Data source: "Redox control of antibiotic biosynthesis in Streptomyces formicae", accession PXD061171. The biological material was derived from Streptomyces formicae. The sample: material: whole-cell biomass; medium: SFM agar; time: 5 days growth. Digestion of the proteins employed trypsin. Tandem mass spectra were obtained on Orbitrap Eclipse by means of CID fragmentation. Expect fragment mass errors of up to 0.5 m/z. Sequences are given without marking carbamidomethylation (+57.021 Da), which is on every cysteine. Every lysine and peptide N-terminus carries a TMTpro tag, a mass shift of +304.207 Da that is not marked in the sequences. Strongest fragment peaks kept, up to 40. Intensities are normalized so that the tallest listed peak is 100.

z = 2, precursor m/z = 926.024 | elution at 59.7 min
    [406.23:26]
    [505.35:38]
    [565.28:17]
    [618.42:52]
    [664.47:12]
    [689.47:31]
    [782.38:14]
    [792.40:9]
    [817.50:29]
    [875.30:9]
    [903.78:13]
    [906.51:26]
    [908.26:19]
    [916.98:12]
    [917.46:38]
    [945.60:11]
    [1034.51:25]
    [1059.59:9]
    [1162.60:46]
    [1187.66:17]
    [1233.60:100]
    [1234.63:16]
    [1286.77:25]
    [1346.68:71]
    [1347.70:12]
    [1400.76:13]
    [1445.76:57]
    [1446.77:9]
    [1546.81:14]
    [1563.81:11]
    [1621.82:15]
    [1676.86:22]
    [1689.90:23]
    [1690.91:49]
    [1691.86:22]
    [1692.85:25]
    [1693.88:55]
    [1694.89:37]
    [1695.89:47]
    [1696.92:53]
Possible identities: {"TVIAQQNQVNYIR": "99%"}
Modified residues: only the fixed ones
Molecular formula: C75[13C]7H136N22[15N]2O24
Calculated monoisotopic mass: 1850.0335 Da
Bonds covered: 12 of 12
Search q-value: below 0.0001
From protein: UPF0182 protein KY5_5326 (KY5_5326, A0A291QFT9)
Location: 626-638
Observed mass: 1850.033 Da
Stretches of unproven order: none
Annotated peaks:
565.28: y4
664.47: y5
792.40: y6
906.51: y7
1034.51: y8
1162.60: y9
1233.60: y10
1346.68: y11
1445.76: y12
406.23: b1
505.35: b2
618.42: b3
689.47: b4
817.50: b5
945.60: b6
1059.59: b7
1187.66: b8
1286.77: b9
1400.76: b10
1563.81: b11
1676.86: b12
1546.81: b11-NH3
917.46: p-H2O++
1234.63: y10 iso1
1347.70: y11 iso1
1446.77: y12 iso1